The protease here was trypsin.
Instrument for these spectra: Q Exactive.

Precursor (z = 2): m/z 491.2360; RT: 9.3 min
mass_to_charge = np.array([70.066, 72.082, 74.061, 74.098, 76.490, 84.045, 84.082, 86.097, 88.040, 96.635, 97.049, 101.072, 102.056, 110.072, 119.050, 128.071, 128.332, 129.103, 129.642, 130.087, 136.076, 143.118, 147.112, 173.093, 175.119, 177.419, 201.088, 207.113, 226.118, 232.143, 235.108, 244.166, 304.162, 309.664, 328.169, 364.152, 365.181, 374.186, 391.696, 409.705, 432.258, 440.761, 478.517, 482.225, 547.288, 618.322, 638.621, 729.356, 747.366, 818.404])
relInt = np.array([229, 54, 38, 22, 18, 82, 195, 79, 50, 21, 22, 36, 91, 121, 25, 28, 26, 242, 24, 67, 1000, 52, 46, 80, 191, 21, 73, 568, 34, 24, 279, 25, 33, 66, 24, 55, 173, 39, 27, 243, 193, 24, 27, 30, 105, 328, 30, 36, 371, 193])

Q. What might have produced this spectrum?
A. YAEADKER [high]

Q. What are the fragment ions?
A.
ion	m/z
Imm-E-H2O	84.045
Imm-K-NH3	84.082
Imm-D	88.040
Imm-E	102.056
Imm-Y	136.076
internal AE-CO	173.093
y1	175.119
internal AE	201.088
a2	207.113
b2	235.108
y2	304.162
y5++	309.664
b3	364.152
y6-H2O++	365.181
y6++	374.186
y7++	409.705
y3	432.258
y4	547.288
y5	618.322
y6-H2O	729.356
y6	747.366
y7	818.404

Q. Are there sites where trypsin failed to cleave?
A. 1 (after K6).

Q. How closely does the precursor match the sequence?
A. The calculated m/z comes out at 491.2354, for an error of +1.1 ppm.

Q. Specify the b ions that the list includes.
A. b2 and b3.